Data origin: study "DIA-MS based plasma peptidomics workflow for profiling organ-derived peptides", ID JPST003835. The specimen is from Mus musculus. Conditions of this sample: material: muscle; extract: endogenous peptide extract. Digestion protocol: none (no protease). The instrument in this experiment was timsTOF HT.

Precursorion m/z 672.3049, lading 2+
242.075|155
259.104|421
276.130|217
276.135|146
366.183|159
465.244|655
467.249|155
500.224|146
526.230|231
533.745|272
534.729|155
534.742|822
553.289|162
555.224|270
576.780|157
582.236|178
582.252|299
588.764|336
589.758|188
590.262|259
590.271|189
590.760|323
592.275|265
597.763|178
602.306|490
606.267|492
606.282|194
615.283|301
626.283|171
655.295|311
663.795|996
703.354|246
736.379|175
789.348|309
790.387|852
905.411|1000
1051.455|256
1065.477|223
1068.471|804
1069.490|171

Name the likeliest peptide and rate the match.
FQYDSTHGKFN (confidence 99%)

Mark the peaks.
465.24,y4
602.31,y5
703.35,y6
790.39,y7
905.41,y8
1068.47,y9
534.74,y9++
276.14,b2
606.28,b10++
1051.46,y9-NH3
526.23,y9-NH3++
590.26,y10-NH3++
597.76,b10-NH3++
663.80,precursor-NH3++
590.76,y10-NH3++ 13C

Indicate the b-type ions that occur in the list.
b2 and b10.

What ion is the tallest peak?
m/z 905.411 = y8; the last 8 residues (DSTHGKFN), charge 1+.